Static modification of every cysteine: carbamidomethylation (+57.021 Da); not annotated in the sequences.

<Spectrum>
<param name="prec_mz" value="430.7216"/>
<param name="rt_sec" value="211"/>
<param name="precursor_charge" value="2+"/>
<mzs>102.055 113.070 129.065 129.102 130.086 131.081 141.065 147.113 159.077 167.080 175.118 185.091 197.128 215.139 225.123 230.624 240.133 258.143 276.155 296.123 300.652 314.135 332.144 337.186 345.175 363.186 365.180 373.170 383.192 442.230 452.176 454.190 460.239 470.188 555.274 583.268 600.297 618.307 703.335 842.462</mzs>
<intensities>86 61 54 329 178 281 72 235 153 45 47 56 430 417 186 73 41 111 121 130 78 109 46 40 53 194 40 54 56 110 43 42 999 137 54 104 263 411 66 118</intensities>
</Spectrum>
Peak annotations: 147.113 = y1, 276.155 = y2, 363.186 = y3, 460.239 = y4, 230.624 = y4(2+), 618.307 = y6, 129.102 = y1-H2O, 130.086 = y1-NH3, 258.143 = y2-H2O, 345.175 = y3-H2O, 442.230 = y4-H2O, 600.297 = y6-H2O, 300.652 = y6-H2O(2+), 225.123 = b2-H2O, 383.192 = b4-H2O, 102.055 = a1, 215.139 = a2, 131.081 = internal GT-CO, 141.065 = internal GT-H2O, 159.077 = internal GT, 167.080 = internal PS-H2O, 185.091 = internal PS, 296.123 = internal PSE-H2O, 314.135 = internal PSE
Assignment: ELGTPSEK, 0.99
Mods: none | Chemical formula: C36H61N9O15 | Theoretical neutral mass: 859.4287 Da | Precursor mass error: -0.1 ppm | Explained intensity: 78% | Cleavages seen: 5 of 7 | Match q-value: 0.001 | Measured neutral mass: 859.429 Da | Residues the ladder does not order: E1-L2, G3-T4

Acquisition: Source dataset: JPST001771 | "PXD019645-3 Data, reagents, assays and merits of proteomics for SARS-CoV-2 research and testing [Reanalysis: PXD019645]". Sample details: material: cells. The digesting enzyme was trypsin. Instrument for these spectra: Orbitrap Fusion Lumos.